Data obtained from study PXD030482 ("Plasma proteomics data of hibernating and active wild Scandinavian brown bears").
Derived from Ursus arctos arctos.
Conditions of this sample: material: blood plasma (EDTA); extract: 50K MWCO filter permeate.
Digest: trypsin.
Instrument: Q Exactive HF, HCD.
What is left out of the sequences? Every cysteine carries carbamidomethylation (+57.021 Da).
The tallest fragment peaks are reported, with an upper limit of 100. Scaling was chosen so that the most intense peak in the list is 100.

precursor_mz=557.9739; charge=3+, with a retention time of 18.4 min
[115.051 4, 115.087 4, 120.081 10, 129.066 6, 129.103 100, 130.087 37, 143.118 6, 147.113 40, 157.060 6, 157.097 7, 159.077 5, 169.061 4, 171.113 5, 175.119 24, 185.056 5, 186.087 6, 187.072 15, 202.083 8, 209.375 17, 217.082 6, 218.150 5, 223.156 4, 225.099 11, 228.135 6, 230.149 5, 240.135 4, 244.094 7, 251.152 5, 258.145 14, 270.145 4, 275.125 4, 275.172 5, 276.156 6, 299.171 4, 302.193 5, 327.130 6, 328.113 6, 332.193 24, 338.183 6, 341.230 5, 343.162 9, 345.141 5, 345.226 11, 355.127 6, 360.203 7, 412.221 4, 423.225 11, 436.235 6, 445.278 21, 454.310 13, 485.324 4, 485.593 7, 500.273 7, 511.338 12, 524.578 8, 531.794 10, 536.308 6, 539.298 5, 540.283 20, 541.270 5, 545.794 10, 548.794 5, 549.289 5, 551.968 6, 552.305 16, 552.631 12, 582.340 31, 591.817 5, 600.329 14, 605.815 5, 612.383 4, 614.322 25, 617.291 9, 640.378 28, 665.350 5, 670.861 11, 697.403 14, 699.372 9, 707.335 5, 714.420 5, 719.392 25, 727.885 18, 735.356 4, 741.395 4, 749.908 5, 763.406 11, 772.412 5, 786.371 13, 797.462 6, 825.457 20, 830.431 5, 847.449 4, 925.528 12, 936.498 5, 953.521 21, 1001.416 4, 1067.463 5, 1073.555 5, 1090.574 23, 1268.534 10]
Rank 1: RLAIGEGQQHHLGGAK, very high, 99%
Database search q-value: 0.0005 | Termini: one end was not made by the enzyme
Identified fragments:
ion	m/z
y1	147.113
y2	218.150
y3	275.172
y4	332.193
y5	445.278
y6	582.340
y7	719.392
y7++	360.203
y8	847.449
b3	341.230
b4	454.310
b5	511.338
b6	640.378
b7	697.403
b8	825.457
b9	953.521
b10	1090.574
b10++	545.794
b11++	614.322
b12++	670.861
b13++	699.372
b14++	727.885
b15++	763.406
y1-H2O	129.103
y1-NH3	130.087
y3-NH3	258.145
y8-NH3	830.431
b9-NH3	936.498
b10-NH3	1073.555
b11-NH3++	605.815
a6	612.383
a8	797.462
a9	925.528
precursor-H2O+++	551.968
precursor-NH3+++	552.305
internal GG	115.051
internal GA	129.066
internal IG-CO	143.118
internal GE-CO	159.077
internal GE-H2O	169.061
internal IG	171.113
internal GQ	186.087
internal GE	187.072
internal HL-CO	223.156
internal LGG	228.135
internal GEG	244.094
internal HL	251.152
internal HH	275.125
internal LGGA	299.171